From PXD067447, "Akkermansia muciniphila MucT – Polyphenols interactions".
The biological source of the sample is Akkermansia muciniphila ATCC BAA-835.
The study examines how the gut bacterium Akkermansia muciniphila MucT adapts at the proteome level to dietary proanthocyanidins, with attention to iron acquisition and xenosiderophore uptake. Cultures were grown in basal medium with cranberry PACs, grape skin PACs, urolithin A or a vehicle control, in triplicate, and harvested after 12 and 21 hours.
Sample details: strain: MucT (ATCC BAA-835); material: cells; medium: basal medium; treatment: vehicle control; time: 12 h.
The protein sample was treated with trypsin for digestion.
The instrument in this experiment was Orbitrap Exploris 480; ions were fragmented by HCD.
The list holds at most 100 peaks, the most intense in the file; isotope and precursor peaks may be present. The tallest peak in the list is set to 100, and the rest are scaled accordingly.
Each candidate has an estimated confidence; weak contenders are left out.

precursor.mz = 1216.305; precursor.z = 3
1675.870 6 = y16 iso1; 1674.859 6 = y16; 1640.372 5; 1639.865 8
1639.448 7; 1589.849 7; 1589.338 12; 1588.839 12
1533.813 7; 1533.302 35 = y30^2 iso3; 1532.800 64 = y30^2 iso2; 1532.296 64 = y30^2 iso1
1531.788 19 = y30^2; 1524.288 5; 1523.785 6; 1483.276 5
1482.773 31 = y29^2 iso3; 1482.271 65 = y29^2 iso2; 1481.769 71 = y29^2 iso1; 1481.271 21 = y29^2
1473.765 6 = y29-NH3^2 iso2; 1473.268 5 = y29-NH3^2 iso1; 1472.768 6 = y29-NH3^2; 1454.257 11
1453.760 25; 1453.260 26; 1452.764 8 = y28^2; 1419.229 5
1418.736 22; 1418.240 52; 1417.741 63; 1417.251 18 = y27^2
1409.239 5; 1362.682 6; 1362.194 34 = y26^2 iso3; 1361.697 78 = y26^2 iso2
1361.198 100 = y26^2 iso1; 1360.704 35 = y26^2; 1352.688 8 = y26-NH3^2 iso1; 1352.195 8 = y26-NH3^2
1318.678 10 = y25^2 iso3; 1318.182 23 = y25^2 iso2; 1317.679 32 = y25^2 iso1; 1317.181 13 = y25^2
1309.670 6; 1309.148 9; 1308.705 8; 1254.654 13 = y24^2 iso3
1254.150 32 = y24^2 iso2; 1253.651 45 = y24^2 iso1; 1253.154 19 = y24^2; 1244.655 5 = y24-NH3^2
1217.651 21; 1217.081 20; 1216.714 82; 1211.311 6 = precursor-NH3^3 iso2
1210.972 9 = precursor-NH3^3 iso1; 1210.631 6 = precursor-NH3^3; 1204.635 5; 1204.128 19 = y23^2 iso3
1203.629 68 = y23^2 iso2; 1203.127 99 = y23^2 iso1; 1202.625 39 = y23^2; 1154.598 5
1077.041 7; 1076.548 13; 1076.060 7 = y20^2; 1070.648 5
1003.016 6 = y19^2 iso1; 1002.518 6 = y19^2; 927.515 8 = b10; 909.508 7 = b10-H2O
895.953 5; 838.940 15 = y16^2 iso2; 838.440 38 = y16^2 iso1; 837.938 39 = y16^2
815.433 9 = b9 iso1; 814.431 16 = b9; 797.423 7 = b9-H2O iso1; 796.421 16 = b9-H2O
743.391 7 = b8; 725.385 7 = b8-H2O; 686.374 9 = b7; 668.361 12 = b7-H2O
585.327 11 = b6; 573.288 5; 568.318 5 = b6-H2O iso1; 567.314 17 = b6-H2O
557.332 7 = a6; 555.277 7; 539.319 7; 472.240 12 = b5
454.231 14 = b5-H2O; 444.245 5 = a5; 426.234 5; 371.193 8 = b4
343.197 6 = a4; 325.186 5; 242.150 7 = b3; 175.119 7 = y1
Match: AGIETLTGALSQTPGVFTLDGGGTWQRGSVSNTVIR
Estimated confidence: confident, 99%
Not ruled out: none
PTMs: none; Molecular formula: C158H256N46O53; Theoretical neutral mass: 3645.8751 Da; Intensity explained: 74%; Protein: TonB-dependent receptor (Amuc_1684, B2UM58); Precursor neutral mass: 3645.893 Da